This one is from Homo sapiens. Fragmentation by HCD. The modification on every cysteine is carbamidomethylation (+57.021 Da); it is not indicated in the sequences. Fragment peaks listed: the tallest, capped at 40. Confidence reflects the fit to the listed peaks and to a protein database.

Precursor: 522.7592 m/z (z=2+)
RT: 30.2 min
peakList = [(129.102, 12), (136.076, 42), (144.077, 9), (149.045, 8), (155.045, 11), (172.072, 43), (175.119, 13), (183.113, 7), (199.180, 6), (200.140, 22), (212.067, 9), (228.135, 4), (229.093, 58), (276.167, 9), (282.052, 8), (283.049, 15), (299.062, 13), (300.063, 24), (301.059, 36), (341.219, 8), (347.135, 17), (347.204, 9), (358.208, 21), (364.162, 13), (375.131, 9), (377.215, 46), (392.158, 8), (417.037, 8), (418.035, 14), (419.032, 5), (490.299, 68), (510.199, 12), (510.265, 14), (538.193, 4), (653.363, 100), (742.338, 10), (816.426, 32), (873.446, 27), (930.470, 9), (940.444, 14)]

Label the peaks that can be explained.
- 175.12: y1
- 276.17: y2
- 377.22: y3
- 490.30: y4
- 653.36: y5
- 816.43: y6
- 873.45: y7
- 930.47: y8
- 172.07: b2
- 229.09: b3
- 392.16: b4
- 155.05: b2-NH3
- 212.07: b3-NH3
- 375.13: b4-NH3
- 538.19: b5-NH3
- 144.08: a2
- 364.16: a4
- 136.08: Y immonium

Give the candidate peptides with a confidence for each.
1. NGGYYITTR | very high

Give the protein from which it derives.
Tyrosine-protein kinase Yes (YES1, P07947), residues 219 to 227 (not unique: other genes encoding it, 1).

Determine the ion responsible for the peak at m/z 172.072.
It is b2 at m/z 172.072: the first 2 residues (NG), charge 1+.

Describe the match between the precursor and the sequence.
Calculated m/z 522.7591 implies an error of +0.2 ppm.